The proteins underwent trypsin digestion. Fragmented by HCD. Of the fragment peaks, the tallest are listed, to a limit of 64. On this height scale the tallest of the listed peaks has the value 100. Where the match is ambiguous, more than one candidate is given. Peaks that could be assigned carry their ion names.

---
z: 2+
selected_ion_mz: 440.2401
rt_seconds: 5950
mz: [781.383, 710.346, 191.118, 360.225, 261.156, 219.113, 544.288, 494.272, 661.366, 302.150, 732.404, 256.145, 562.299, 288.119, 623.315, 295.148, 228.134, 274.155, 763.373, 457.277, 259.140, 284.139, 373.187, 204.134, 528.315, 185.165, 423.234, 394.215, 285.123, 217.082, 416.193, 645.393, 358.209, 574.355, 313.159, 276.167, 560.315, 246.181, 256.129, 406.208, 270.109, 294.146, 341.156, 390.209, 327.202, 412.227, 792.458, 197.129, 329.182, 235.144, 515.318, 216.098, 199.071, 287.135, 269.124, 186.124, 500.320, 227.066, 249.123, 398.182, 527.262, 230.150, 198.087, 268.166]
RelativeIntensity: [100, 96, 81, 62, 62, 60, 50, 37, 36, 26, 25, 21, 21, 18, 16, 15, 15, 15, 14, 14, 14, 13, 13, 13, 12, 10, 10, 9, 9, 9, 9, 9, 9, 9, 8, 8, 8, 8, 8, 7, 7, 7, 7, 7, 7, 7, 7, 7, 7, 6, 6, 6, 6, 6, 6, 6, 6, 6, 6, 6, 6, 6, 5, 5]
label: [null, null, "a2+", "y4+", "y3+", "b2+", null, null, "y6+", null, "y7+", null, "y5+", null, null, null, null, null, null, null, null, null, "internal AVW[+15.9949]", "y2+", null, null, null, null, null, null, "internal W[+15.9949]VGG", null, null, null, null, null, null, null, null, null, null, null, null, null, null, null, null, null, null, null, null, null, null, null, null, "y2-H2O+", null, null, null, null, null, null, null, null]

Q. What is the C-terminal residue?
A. It is lysine (K).

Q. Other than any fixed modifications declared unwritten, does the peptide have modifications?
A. Yes, the peptide has oxidation on W4.

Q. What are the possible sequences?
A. FAVW[+15.9949]VGGK [fairly confident]

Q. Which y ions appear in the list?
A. y2, y3, y4, y5, y6 and y7.